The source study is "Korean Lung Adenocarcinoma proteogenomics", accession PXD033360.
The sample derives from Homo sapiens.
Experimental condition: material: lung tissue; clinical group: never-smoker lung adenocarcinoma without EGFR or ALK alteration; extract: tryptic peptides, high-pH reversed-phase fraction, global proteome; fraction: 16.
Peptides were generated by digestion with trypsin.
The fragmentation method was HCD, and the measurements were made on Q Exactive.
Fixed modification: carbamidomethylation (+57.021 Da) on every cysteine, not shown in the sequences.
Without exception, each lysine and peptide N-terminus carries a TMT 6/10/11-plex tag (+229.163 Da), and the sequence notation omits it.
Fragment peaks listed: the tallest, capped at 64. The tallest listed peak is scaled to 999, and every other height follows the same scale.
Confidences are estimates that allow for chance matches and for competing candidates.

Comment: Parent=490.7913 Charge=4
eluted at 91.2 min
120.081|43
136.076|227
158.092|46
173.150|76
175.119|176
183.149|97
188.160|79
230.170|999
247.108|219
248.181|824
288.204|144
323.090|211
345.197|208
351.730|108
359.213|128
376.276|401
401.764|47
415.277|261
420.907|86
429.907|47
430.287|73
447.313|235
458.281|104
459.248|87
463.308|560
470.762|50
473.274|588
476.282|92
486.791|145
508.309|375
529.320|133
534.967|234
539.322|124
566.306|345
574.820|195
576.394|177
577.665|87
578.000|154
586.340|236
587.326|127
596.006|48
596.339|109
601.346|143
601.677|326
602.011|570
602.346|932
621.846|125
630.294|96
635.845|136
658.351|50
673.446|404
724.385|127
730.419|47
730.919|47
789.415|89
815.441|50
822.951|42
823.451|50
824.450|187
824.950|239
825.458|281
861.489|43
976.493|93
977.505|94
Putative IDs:
  DKQDADRPLSK, probability 99%
Molecular formula: C76[13C]12H149N20[15N]3O26 | Theoretical neutral mass: 1959.1358 Da | Matched intensity: 37% | Source protein: Centrosomal protein of 170 kDa (CEP170, Q5SW79) | Position in protein: 690-700
Peak annotations: [(376.276, "y1"), (463.308, "y2"), (576.394, "y3"), (673.446, "y4"), (415.277, "y5²⁺"), (508.309, "y7²⁺"), (539.322, "y10³⁺"), (345.197, "b1"), (351.730, "b2²⁺"), (473.274, "b4²⁺"), (566.306, "b6²⁺"), (429.907, "b7³⁺"), (635.845, "b7-NH3²⁺"), (230.170, "whole tag")]